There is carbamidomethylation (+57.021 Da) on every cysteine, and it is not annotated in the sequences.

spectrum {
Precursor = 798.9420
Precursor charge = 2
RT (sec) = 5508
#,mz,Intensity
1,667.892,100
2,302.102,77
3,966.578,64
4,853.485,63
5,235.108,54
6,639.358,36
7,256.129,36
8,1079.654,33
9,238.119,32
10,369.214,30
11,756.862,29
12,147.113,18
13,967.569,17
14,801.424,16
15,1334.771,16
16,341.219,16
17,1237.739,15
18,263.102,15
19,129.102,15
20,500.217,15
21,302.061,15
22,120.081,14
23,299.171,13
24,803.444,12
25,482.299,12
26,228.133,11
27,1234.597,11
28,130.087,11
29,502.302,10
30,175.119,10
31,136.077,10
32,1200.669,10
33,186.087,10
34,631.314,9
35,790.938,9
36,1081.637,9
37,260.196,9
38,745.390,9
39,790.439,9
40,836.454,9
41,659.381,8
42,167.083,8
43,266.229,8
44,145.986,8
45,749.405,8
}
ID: DFPSALITLHNQIK (very high, 99%)
Calculated mass: 1595.8671 Da
Precursor error: +1.4 ppm
Matched intensity: 68%
Cleavages seen: 9 of 13
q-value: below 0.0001
Protein match: Bacteriocin immunity protein (BSQ49_01965, A0A3Q8C8P7)
Position in protein: 67-80
Organism: Liquorilactobacillus hordei
Observed mass: 1595.869 Da
Residues the ladder does not order: D1-F2, S4-A5, T8-L9, N11-Q12
Identified fragments: [(120.08, "F immonium"), (129.10, "y1-H2O"), (130.09, "y1-NH3"), (147.11, "y1"), (235.11, "a2"), (238.12, "internal PSA-H2O"), (256.13, "internal PSA"), (260.20, "y2"), (263.10, "b2"), (369.21, "internal PSAL"), (482.30, "internal PSALI"), (500.22, "b5-H2O"), (502.30, "y4"), (631.31, "b6"), (639.36, "y5"), (659.38, "y12-NH3²⁺"), (667.89, "y12²⁺"), (790.44, "parent-NH3²⁺"), (790.94, "parent-NH3²⁺ iso1"), (836.45, "y7-NH3"), (853.49, "y7"), (966.58, "y8"), (1079.65, "y9"), (1237.74, "y11"), (1334.77, "y12")]

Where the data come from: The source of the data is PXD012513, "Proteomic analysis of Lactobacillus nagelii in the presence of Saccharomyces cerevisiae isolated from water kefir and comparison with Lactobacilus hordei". Recorded for this sample: organism: Liquorilactobacillus hordei; strain: TMW 1.1822; material: whole culture cells; treatment: none (single culture); time: 10 hour; medium: water kefir medium. Digested with trypsin. Fragmentation by HCD; spectra measured on Q Exactive HF.